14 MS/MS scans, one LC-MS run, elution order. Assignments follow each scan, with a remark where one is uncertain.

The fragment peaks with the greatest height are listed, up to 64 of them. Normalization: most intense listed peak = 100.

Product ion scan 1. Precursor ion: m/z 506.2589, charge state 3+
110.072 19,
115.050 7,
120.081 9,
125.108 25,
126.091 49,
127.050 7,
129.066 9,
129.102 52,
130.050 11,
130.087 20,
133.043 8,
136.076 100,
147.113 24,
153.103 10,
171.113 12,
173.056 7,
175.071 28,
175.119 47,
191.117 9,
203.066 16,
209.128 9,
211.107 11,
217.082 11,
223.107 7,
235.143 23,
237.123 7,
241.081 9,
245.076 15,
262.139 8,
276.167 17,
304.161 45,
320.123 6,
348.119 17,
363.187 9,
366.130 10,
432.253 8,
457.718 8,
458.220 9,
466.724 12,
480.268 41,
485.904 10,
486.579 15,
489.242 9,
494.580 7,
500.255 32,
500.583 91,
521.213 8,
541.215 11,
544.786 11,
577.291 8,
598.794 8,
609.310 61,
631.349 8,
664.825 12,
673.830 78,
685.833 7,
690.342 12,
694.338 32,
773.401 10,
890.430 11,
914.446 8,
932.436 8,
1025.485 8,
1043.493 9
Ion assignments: 147.113 = y1 | 262.139 = y2 | 363.187 = y3 | 694.338 = y13^2 | 577.291 = b11^2 | 129.102 = y1-18 | 130.087 = y1-17 | 120.081 = b3-18^2 | 133.043 = immonium C(cam)
Best hit: KGAC[Carbamidomethyl]PRPAISDTDK as its M+1 isotope
Estimated confidence: 70%
Alternative assignments: something unlisted [30%]

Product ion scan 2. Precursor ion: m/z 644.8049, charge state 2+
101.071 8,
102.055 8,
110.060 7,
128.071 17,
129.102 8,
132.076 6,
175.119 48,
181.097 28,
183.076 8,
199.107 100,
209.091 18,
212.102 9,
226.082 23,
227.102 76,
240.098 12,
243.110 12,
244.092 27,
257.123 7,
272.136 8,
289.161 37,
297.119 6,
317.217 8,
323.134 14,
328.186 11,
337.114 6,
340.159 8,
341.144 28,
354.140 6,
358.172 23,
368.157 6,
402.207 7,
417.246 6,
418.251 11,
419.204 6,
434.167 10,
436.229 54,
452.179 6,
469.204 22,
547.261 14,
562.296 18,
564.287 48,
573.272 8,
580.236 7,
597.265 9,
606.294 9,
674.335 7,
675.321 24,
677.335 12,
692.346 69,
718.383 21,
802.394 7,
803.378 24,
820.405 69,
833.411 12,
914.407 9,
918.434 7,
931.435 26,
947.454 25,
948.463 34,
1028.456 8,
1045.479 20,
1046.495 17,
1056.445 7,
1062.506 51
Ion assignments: 175.119 = y1 | 289.161 = y2 | 436.229 = y3 | 564.287 = y4 | 692.346 = y5 | 820.405 = y6 | 948.463 = y7 | 1062.506 = y8 | 227.102 = b2 | 341.144 = b3 | 469.204 = b4 | 597.265 = b5 | 272.136 = y2-17 | 419.204 = y3-17 | 547.261 = y4-17 | 675.321 = y5-17 | 803.378 = y6-17 | 931.435 = y7-17 | 1045.479 = y8-17 | 209.091 = b2-18 | 323.134 = b3-18 | 452.179 = b4-17 | 580.236 = b5-17 | 128.071 = a1 | 199.107 = a2 | 243.110 = int NQ | 257.123 = int QQ | 101.071 = immonium Q | 102.055 = immonium E
Best hit: [Delta:H(2)C(2)]-EANQQQQFNR
Estimated confidence: 90%
Source protein: Spectrin alpha chain, non-erythrocytic 1 (Sptan1, P16546)

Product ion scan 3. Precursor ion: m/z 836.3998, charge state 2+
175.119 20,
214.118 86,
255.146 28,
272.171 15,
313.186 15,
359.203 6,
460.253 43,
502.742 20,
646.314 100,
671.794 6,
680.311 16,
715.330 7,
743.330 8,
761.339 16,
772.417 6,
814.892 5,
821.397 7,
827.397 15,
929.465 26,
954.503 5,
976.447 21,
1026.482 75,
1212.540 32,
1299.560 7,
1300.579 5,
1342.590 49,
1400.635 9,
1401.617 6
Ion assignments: 175.119 = y1 | 272.171 = y2 | 359.203 = y3 | 460.253 = y4 | 646.314 = y6 | 761.339 = y7 | 502.742 = y9^2 | 680.311 = y12^2 | 214.118 = b2 | 313.186 = b3 | 1026.482 = b9 | 1212.540 = b11 | 1400.635 = b13 | 255.146 = y2-17 | 743.330 = y7-18 | 1342.590 = y12-17 | 671.794 = y12-17^2 | 827.397 = parent-18^2
Best hit: VNVPEESRN[Deamidated]GETSPR
Estimated confidence: 99%
Source protein: Gamma-adducin (Add3, Q9QYB5)

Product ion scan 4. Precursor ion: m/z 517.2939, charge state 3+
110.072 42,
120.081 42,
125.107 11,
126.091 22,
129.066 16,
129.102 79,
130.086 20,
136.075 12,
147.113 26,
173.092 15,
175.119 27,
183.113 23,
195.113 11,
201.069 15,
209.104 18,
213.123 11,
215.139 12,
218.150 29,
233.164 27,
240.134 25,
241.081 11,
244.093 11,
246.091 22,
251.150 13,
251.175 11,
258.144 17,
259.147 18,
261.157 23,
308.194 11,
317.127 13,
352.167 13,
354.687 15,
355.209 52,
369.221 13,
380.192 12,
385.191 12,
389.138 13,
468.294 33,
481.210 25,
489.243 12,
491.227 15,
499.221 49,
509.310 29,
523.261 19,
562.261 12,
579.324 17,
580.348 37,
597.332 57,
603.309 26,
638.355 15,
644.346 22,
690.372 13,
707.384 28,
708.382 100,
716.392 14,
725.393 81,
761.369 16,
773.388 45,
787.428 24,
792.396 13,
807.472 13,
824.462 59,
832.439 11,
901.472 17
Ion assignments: 147.113 = y1 | 218.150 = y2 | 355.209 = y3 | 468.294 = y4 | 597.332 = y5 | 725.393 = y6 | 824.462 = y7 | 129.102 = y1-18 | 130.086 = y1-17 | 579.324 = y5-18 | 707.384 = y6-18 | 354.687 = y6-17^2 | 509.310 = b4-18 | 580.348 = b5-18 | 807.472 = b7-18 | 380.192 = int ELH | 110.072 = immonium H
Best hit: [Acetyl]-KKLDAQVQELHAK
Estimated confidence: 35%
Alternative assignments: K[Acetyl]KLDAQVQELHAK [20%]; KK[Acetyl]LDAQVQELHAK [10%]; something unlisted [35%]
The site of the modification is ambiguous.

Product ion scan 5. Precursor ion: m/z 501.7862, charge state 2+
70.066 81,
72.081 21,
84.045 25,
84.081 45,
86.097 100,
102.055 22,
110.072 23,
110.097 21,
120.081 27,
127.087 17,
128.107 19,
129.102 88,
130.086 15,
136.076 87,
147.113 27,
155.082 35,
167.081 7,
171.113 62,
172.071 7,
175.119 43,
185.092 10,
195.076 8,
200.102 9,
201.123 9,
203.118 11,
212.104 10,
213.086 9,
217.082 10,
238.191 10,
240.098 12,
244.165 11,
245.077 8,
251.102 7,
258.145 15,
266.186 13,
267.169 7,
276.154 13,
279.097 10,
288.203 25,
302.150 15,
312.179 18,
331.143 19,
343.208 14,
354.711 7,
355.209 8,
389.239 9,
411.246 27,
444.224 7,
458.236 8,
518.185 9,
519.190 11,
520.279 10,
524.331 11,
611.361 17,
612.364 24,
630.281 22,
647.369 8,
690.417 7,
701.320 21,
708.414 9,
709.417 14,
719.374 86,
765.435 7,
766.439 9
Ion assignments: 147.113 = y1 | 276.154 = y2 | 389.239 = y3 | 520.279 = y4 | 719.374 = y6 | 129.102 = y1-18 | 130.086 = y1-17 | 258.145 = y2-18 | 266.186 = b2-18 | 267.169 = b2-17 | 355.209 = b6-18^2 | 128.107 = a1 | 331.143 = int AQM | 444.224 = int AQMI | 84.045 = immonium E-18 | 84.081 = immonium K-17 | 86.097 = immonium L/I | 102.055 = immonium E
Best hit: [Acetyl]-LKAQMIEK
Estimated confidence: 80%
Alternative assignments: LK[Acetyl]AQMIEK [5%]
The site of the modification is ambiguous.
Source protein: Spectrin alpha chain, non-erythrocytic 1 (Sptan1, P16546)

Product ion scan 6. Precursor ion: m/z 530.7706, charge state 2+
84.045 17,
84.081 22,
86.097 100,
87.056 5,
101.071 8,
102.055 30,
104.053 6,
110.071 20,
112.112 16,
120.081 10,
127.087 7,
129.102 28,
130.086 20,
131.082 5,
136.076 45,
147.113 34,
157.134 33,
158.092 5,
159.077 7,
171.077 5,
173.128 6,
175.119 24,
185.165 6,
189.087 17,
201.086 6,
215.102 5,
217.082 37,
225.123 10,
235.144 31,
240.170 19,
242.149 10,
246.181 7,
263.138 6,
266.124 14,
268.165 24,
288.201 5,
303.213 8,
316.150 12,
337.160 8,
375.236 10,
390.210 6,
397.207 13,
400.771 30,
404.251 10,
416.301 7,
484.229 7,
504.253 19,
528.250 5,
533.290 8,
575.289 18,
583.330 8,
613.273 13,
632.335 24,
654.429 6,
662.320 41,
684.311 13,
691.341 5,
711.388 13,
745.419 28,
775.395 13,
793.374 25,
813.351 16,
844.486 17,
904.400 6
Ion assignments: 147.113 = y1 | 246.181 = y2 | 404.251 = y4 | 533.290 = y5 | 793.374 = y7 | 268.165 = b2 | 397.207 = b3 | 528.250 = b4 | 129.102 = y1-18 | 130.086 = y1-17 | 904.400 = y8-17 | 112.112 = a1 | 240.170 = a2 | 84.045 = immonium E-18 | 84.081 = immonium K-17 | 86.097 = immonium L/I | 101.071 = immonium Q | 102.055 = immonium E | 104.053 = immonium M
Best hit: [Delta:H(2)C(2)]-LQEMESAVK
Estimated confidence: 90%
Source protein: Myosin-9 (Myh9, Q8VDD5)

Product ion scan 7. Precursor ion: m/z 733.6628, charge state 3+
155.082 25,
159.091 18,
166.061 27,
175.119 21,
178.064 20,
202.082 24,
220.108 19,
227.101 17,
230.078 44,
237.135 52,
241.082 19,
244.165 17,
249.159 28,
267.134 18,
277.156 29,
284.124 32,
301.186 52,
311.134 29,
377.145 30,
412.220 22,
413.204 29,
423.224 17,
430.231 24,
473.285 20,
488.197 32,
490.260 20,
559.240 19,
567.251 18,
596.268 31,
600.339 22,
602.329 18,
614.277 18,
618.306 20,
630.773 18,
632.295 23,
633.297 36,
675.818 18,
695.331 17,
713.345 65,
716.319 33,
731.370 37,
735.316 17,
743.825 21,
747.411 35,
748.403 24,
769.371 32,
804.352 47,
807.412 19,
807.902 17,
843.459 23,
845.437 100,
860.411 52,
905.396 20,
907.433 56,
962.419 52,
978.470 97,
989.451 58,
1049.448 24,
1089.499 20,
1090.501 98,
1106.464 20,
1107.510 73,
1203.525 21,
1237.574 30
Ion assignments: 175.119 = y1 | 632.295 = y6 | 804.352 = y8 | 905.396 = y9 | 962.419 = y10 | 1049.448 = y11 | 1106.464 = y12 | 1203.525 = y13 | 630.773 = y14^2 | 743.825 = y16^2 | 413.204 = b3 | 614.277 = b5 | 713.345 = b6 | 1237.574 = b12 | 735.316 = y16-17^2 | 267.134 = b2-18 | 596.268 = b5-18 | 695.331 = b6-18 | 202.082 = int GSG | 284.124 = int PEG
Best hit: [Acetyl]-LEQSNVPEGPGSGTGDESSGPR
Estimated confidence: 80%
Alternative assignments: something unlisted [20%]

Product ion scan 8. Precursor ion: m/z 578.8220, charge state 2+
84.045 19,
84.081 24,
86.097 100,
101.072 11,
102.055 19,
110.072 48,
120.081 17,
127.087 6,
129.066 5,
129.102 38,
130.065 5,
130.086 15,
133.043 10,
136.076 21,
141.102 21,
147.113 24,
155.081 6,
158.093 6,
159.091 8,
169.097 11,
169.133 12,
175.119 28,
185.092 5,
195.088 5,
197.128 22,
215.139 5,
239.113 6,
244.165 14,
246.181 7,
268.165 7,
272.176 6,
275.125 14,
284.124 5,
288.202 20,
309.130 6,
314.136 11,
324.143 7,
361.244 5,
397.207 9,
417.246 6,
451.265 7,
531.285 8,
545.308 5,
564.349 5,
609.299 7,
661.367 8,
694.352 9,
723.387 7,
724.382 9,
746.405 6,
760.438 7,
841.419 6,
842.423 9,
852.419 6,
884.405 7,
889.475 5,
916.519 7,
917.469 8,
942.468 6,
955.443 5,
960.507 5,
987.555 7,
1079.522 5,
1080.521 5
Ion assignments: 147.113 = y1 | 361.244 = y3 | 661.367 = y5 | 760.438 = y6 | 889.475 = y7 | 960.507 = y8 | 197.128 = b2 | 268.165 = b3 | 397.207 = b4 | 129.102 = y1-18 | 130.086 = y1-17 | 169.133 = a2 | 84.045 = immonium E-18 | 84.081 = immonium K-17 | 86.097 = immonium L/I | 102.055 = immonium E | 110.072 = immonium H | 136.076 = immonium Y
Best hit: [Delta:H(2)C(2)]-LGAEVYHTLK
Estimated confidence: 85%
Alternative assignments: something unlisted [15%]
Source protein: Gamma-enolase (Eno2, P17183)

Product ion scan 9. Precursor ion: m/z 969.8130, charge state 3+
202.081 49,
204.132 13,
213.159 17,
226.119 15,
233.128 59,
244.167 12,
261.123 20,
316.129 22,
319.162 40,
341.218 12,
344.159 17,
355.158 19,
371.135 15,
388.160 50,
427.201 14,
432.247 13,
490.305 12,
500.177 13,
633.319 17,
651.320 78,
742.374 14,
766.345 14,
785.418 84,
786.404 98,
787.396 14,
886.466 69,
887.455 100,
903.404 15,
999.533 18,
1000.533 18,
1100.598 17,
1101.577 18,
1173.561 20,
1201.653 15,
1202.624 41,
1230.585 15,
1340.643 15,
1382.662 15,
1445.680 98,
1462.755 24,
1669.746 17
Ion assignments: 204.132 = y2 | 319.162 = y3 | 432.247 = y4 | 786.404 = y7 | 887.455 = y8 | 1000.533 = y9 | 1101.577 = y10 | 1202.624 = y11 | 1462.755 = y13 | 213.159 = b2 | 341.218 = b3 | 742.374 = b6 | 1173.561 = b10 | 1230.585 = b11 | 1445.680 = b13 | 226.119 = int PQ | 233.128 = int PY-28 | 261.123 = int PY | 344.159 = int AGTN | 355.158 = int PQE
Best hit: IVQTYHVNM[Oxidation]AGTNPYTTITPQEIN[Deamidated]GK
Estimated confidence: 98%
Source protein: Alpha-actinin-1 (Actn1, Q7TPR4)

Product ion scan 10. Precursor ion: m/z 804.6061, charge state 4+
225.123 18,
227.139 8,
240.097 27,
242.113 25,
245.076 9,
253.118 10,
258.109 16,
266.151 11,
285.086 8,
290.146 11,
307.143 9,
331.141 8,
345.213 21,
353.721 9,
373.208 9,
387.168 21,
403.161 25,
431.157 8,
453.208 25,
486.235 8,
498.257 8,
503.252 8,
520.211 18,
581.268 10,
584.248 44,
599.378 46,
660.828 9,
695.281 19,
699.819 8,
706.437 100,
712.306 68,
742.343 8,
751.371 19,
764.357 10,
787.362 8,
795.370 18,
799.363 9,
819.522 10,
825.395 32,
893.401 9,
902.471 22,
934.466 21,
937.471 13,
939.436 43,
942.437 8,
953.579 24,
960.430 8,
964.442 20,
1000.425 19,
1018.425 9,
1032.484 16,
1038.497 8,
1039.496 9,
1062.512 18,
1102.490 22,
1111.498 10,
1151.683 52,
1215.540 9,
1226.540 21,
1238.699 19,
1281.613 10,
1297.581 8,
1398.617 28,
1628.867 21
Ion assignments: 290.146 = y2 | 453.208 = y3 | 584.248 = y4 | 712.306 = y5 | 825.395 = y6 | 939.436 = y7 | 1102.490 = y8 | 503.252 = b4 | 795.370 = b6 | 1038.497 = b8 | 695.281 = y5-17 | 893.401 = y14-18^2 | 240.097 = b2-17 | 387.168 = b3-17 | 486.235 = b4-17 | 403.161 = int TWD | 431.157 = int WDE | 1039.496 = b8 isotope
Best hit: QQFVEYDKNSDGAVTWDEYNIQMYDR as its M+1 isotope
Estimated confidence: 70%
Alternative assignments: Q[Deamidated]QFVEYDKNSDGAVTWDEYNIQMYDR [10%]; QQFVEYDKN[Deamidated]SDGAVTWDEYNIQMYDR [5%]
The 1 Da shift has two readings: isotope or deamidation.
Source protein: Reticulocalbin-2 (Rcn2, Q8BP92)

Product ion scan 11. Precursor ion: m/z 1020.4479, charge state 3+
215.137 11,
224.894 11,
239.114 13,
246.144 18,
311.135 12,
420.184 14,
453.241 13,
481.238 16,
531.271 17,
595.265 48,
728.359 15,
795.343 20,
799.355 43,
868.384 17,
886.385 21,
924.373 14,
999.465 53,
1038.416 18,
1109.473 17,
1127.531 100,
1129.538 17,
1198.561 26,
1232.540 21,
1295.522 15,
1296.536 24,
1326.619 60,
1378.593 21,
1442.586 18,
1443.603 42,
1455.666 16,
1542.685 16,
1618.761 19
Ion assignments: 595.265 = y4 | 795.343 = y6 | 924.373 = y7 | 1038.416 = y8 | 1109.473 = y9 | 1295.522 = y11 | 1442.586 = y12 | 799.355 = b6 | 886.385 = b7 | 999.465 = b8 | 1127.531 = b9 | 1198.561 = b10 | 1326.619 = b11 | 1378.593 = y12-64 | 868.384 = b7-18 | 311.135 = int YF | 420.184 = int QQY
Best hit: [Acetyl]-RQDLEDSLQAQQYFADANEAESWM[Oxidation]R
Estimated confidence: 70%
Alternative assignments: [Acetyl]-RQDLEDSLQAQQYFADANEAESW[Oxidation]MR [10%]; something unlisted [20%]
The site of the modification is ambiguous.

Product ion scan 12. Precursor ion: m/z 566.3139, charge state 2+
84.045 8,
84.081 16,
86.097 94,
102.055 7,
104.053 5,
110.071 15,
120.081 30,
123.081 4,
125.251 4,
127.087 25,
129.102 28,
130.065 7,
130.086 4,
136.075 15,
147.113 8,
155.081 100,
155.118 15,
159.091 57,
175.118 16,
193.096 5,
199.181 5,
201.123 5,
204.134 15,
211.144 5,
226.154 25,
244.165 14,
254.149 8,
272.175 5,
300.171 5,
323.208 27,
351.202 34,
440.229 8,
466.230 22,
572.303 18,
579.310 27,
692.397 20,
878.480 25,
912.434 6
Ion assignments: 147.113 = y1 | 204.134 = y2 | 351.202 = y3 | 466.230 = y4 | 579.310 = y5 | 692.397 = y6 | 878.480 = y7 | 155.081 = b2 | 254.149 = b3 | 440.229 = b4 | 129.102 = y1-18 | 130.086 = y1-17 | 127.087 = a2 | 226.154 = a3 | 272.175 = int WL-28 | 300.171 = int WL | 84.081 = immonium K-17 | 86.097 = immonium L/I | 120.081 = immonium F | 159.091 = immonium W
Best hit: [Delta:H(2)C(2)]-AGVWLIDFGK
Estimated confidence: 85%
Alternative assignments: something unlisted [15%]
Source protein: Inositol-trisphosphate 3-kinase A (Itpka, Q8R071)

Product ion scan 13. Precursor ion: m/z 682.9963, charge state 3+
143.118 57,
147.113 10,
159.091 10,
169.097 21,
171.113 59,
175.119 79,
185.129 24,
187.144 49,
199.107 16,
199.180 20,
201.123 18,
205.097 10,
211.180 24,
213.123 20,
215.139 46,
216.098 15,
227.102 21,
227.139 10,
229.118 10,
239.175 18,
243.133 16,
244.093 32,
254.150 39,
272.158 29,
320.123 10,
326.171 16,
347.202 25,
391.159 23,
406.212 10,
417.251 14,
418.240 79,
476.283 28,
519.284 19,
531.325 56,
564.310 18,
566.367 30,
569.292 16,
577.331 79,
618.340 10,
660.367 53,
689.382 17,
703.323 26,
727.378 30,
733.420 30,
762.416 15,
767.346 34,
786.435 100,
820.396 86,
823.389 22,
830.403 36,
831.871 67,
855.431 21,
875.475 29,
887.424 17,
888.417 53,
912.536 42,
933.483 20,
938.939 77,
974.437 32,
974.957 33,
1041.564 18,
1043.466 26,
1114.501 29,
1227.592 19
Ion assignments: 175.119 = y1 | 347.202 = y3 | 418.240 = y4 | 531.325 = y5 | 660.367 = y6 | 820.396 = y7 | 933.483 = y8 | 703.323 = y12^2 | 767.346 = y13^2 | 831.871 = y14^2 | 888.417 = y15^2 | 938.939 = y16^2 | 171.113 = b2 | 272.158 = b3 | 1043.466 = b9 | 1114.501 = b10 | 1227.592 = b11 | 254.150 = b3-18 | 143.118 = a2 | 185.129 = int AL | 187.144 = int TL-28 | 215.139 = int TL | 216.098 = int QS | 243.133 = int LE
Best hit: VATLEQSYEALC[Carbamidomethyl]ELAATR with a sodium ion in place of a proton (+21.982 Da) (unlocalised)
Estimated confidence: 90%
Source protein: Spectrin beta chain (Sptbn2, Q68FG2)

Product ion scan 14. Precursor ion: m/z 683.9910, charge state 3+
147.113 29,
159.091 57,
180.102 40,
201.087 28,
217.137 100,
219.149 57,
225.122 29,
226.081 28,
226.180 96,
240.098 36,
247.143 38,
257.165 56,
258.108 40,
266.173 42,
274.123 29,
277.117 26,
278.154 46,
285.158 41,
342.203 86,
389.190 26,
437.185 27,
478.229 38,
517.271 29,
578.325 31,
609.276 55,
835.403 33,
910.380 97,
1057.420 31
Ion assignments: 147.113 = y1 | 278.154 = y2 | 478.229 = y4 | 609.276 = y5 | 910.380 = y7 | 1057.420 = y8 | 247.143 = b2 | 389.190 = y3-18 | 219.149 = a2 | 342.203 = int DLL | 159.091 = immonium W
Best hit: VFQDLLYLM[Oxidation]DWMAEMK as its M+1 isotope
Estimated confidence: 90%
Source protein: Spectrin beta chain (Sptbn2, Q68FG2)

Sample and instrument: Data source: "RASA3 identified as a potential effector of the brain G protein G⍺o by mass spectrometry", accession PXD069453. The origin of the sample is Mus musculus. The study asks whether activated Gαo directly binds effector proteins in the brain. Gαo complexes were immunopurified from mouse brain lysates pretreated with GDP or GTPγS, with control IgG immunoprecipitations as negative controls, in triplicate, and analysed by LC-MS/MS to find proteins enriched with active Gαo. Conditions of this sample: material: whole brain lysate immunoprecipitate; treatment: control IgG IP; extract: gel plug in-gel tryptic digest. Digestion of the proteins employed trypsin. Acquired on Q Exactive Plus.